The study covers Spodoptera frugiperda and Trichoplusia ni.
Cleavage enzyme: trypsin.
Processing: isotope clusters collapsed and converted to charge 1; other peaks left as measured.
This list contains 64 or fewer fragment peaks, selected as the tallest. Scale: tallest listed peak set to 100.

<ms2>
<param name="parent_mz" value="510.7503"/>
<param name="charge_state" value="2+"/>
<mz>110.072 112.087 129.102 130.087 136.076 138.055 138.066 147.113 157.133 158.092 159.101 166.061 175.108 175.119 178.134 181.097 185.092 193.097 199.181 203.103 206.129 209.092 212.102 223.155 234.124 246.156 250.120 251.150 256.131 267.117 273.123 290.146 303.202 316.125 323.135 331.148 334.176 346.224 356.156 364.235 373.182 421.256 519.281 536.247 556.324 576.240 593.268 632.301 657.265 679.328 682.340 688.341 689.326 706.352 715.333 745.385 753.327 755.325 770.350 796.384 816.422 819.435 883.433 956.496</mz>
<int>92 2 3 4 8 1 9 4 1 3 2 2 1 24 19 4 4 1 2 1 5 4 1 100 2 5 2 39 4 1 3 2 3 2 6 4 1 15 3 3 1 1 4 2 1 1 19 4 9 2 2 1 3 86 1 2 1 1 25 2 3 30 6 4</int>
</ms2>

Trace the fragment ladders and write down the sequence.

The 2+ precursor at m/z 510.7503 corresponds to a neutral mass of 1019.486 Da.

Here is the y series, read from the C-terminus and starting from water plus a proton (19.018):
y1 175.119: +156.101 = R
y2 290.146: +115.027 = D
y 657.265: +367.119 = a stretch of undetermined residues
y 770.350: +113.085 = L/I
y 883.433: +113.083 = L/I
Subtract the last y ion from the whole peptide (MH+): 137.06 = H

Reading from the N-terminal end, the b series starts at a proton (1.007):
b2 251.150: +250.143 = a gap that may be H + L/I (this step gives no order)
b3 364.235: +113.085 = L/I
b4 421.256: +57.021 = G

Across the two ladders, b 421.256 to the complement of y 290.146: 310.10 = a gap that may be M(+15.99) + Y (this step gives no order)

These singly charged ions give only part of the sequence: HLLG<gap 310.10>DR. L stands for leucine or isoleucine, which have the same mass.

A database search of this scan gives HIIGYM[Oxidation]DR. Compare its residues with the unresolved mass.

310.10 Da is YM[Oxidation], whose residues add up to 310.099.
Calculated mass 1019.486 Da; observed 1019.486 Da.

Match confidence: 0.99
Fragment matches: 223.155 [a2+]; 110.072 [imm. H]; 706.352 [y6-CH4SO+]; 251.150 [b2+]; 819.435 [y7-CH4SO+]; 770.350 [y6+]; 175.119 [y1+]; 593.268 [y5-CH4SO+]; 346.224 [b3-H2O+]; 657.265 [y5+]; 136.076 [imm. Y]; 883.433 [y7+]; 158.092 [y1-NH3+]; 273.123 [y2-NH3+]; 364.235 [b3+]; 290.146 [y2+]; 536.247 [y4-CH4SO+]; 112.087 [imm. R-NH3]; 334.176 [internal-IGY]; 753.327 [y6-NH3+]; 373.182 [y3-CH4SO+]; 421.256 [b4+]